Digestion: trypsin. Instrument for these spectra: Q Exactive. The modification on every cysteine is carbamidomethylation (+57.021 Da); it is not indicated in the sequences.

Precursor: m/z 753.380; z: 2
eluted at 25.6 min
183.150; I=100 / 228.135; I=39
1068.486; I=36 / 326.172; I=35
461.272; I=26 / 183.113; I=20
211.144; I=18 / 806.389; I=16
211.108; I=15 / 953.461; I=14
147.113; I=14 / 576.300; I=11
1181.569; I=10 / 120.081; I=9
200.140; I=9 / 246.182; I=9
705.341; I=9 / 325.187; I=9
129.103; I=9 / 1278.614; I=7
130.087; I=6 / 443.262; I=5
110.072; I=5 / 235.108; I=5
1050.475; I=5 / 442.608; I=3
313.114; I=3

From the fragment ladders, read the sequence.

With m/z 753.380 and charge 2+, the precursor has a neutral mass of 1504.745 Da.

The y-ion series, read from the C-terminus, with a start of 19.018 (water plus a proton):
y1 147.113: +128.095 = K
y2 246.182: +99.069 = V
y ion 461.272: +215.090 = a gap that fits N + T, or Q + S (order open)
y ion 576.300: +115.028 = D
y ion 705.341: +129.041 = E
y ion 806.389: +101.048 = T
y ion 953.461: +147.072 = F
y ion 1068.486: +115.025 = D
y ion 1181.569: +113.083 = L/I
y ion 1278.614: +97.045 = P
The last y ion falls 227.14 short of MH+, which corresponds to a gap that fits A + R, or L/I + N, or Q + V (order open)

b series, read from the N-terminus, starting from a proton (1.007):
b2 228.135: +227.128 = a gap that fits A + R, or L/I + N, or Q + V (order open)
b3 325.187: +97.052 = P

Putting the steps together: <227.128>PLDFTED<215.090>VK. This is not a full sequence. I and L are not distinguished.

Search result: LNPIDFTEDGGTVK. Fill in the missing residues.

227.128 = LN (calculated 227.127)
215.090 = GGT (calculated 215.091)
Total: 1504.741 Da calculated, 1504.745 Da from the precursor.

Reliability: firm
Ions assigned:
| m/z | ion |
|---|---|
| 120.081 | imm F |
| 129.103 | y1-18 |
| 130.087 | y1-17 |
| 147.113 | y1 |
| 183.150 | internal PI-28 |
| 200.140 | a2 |
| 211.108 | b2-17 |
| 211.144 | internal PI |
| 228.135 | b2 |
| 246.182 | y2 |
| 325.187 | b3 |
| 326.172 | internal PID |
| 443.262 | y5-18 |
| 461.272 | y5 |
| 576.300 | y6 |
| 705.341 | y7 |
| 806.389 | y8 |
| 953.461 | y9 |
| 1050.475 | y10-18 |
| 1068.486 | y10 |
| 1181.569 | y11 |
| 1278.614 | y12 |